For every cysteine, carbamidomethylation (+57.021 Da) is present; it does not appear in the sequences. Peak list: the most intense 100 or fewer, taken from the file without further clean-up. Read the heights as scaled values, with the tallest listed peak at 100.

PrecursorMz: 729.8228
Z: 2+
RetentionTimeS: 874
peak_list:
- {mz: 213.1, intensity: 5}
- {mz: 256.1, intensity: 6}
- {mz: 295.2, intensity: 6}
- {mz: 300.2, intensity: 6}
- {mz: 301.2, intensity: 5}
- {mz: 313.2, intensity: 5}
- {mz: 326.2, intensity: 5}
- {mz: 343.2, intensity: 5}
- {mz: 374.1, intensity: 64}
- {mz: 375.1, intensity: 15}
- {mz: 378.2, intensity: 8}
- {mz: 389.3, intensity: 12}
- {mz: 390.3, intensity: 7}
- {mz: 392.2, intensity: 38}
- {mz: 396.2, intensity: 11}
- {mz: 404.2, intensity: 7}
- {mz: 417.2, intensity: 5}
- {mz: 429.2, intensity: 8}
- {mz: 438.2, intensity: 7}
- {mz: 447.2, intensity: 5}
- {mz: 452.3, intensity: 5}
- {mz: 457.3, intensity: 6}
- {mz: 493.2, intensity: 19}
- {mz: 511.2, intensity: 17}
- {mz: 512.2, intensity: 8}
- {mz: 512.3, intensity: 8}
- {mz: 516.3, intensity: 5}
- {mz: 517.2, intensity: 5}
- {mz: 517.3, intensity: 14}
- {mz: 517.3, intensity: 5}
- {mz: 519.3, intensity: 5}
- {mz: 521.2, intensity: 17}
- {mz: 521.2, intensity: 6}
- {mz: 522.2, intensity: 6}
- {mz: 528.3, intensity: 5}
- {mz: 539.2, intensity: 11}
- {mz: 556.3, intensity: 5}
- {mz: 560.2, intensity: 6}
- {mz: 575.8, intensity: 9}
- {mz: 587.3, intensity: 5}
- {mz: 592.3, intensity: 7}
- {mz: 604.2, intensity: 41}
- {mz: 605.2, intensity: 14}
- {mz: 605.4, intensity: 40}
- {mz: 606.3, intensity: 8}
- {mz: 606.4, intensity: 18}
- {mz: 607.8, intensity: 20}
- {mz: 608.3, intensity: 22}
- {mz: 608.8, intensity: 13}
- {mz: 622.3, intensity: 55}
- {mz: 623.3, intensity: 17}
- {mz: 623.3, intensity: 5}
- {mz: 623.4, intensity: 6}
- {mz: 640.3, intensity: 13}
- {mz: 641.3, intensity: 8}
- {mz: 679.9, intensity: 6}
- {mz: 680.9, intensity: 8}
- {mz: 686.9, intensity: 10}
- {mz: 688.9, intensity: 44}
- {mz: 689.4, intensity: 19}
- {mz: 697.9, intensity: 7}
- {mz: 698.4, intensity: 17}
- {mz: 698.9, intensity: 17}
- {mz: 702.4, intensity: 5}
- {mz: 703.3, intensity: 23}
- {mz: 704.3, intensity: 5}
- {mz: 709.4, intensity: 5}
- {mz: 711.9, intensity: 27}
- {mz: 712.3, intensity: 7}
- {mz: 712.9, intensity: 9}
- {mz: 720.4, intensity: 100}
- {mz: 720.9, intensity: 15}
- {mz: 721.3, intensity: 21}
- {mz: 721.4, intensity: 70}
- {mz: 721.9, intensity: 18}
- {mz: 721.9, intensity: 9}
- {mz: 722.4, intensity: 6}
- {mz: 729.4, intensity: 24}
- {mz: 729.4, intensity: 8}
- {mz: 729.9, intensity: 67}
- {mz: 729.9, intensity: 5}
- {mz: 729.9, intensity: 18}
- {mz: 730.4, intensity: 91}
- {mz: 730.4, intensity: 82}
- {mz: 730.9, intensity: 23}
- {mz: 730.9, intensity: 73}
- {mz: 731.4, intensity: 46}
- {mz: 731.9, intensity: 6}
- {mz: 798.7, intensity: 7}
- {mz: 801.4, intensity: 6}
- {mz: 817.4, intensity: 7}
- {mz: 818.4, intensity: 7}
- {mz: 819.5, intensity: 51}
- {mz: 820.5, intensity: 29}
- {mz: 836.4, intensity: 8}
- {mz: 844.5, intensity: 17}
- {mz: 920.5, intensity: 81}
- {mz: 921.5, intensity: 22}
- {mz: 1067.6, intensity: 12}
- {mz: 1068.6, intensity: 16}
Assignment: EDM[Oxidation]FTVDSETLR 99%
Mods: oxidation on M3 | Explained intensity: 38% | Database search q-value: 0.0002 | Protein: Hexokinase-1 (HXK1, P04806) | Residues: 31-42 | Cleavage: one end was not made by the enzyme | Residues whose order the peaks leave open: E1-D2, S8-E9, T10-R12
Assigned peaks: 720.4 is y6 | 920.5 is y8 | 374.1 is b3-H2O | 622.3 is b5-H2O | 819.5 is y7 | 605.4 is y5 | 392.2 is b3 | 820.5 is y7 isotope | 703.3 is y6-NH3 | 921.5 is y8 isotope | 607.8 is y10++ | 521.2 is b4-H2O | 623.3 is b5-H2O isotope | 511.2 is a4 | 375.1 is b3-H2O isotope | 720.9 is prec-H2O++ | 640.3 is b5 | 1067.6 is y9 | 389.3 is y3 | 539.2 is b4 | 836.4 is b7-H2O | 606.3 is y5 isotope | 801.4 is y7-H2O | 587.3 is y5-H2O | 702.4 is y6-H2O | 704.3 is y6-NH3 isotope

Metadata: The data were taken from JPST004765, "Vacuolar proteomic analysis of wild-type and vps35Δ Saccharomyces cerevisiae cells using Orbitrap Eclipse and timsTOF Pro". This sample is of Saccharomyces cerevisiae origin. Sample conditions: strain: BY4741; material: isolated vacuoles; genotype: wild type; time: stationary phase. Enzyme: trypsin. Fragments were measured at unit resolution, so match them within 0.5 m/z.